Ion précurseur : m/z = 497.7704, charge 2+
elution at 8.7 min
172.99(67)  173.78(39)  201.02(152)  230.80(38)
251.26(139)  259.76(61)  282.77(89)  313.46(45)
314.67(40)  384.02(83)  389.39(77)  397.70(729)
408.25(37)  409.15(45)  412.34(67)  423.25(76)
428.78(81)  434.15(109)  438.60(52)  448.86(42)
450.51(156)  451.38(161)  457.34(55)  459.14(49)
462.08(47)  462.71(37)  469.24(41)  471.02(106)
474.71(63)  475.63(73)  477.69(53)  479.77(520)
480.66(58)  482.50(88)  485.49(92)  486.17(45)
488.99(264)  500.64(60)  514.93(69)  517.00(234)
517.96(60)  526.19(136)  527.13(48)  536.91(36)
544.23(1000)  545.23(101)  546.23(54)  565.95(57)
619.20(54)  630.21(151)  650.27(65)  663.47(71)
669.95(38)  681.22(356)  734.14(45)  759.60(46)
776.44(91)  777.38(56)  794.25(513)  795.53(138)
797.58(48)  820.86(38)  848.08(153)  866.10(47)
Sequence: TVIHPENGK
Posterior probability: 95%
Formula: C43H71N13O14; Calculated mass: 993.5243 Da; Error: +1.9 ppm; Share of listed intensity explained: 47%; Cleavages seen: 4 of 8; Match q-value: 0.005; Protein: DNA-directed RNA polymerase subunit beta' (rpoC, A0A2T5IJC0); Residues: 851-859; Protein's organism: Trichococcus patagoniensis; Precursor neutral mass: 993.526 Da; Residues whose order the peaks leave open: T1-V2, P5-G8
Fragment annotation: a2 (172.99), b2 (201.02), y7²⁺ (397.70), b4 (451.38), parent-H2O²⁺ (488.99), y5-H2O (526.19), y5 (544.23), y5 M+1 (545.23), y6 (681.22), y7 (794.25), b8 (848.08)

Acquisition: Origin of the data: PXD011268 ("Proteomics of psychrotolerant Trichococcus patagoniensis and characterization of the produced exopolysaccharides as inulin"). Source organism: Trichococcus patagoniensis. Experimental condition: strain: DSM 18806T; material: cells; treatment: growth at 30 °C; extract: French press lysate, in-gel tryptic digest; fraction: gel slice d. Digestion was done with trypsin. Instrument used: LTQ Orbitrap. Fragmentation used: CID. Fragment tolerance: 0.5 m/z.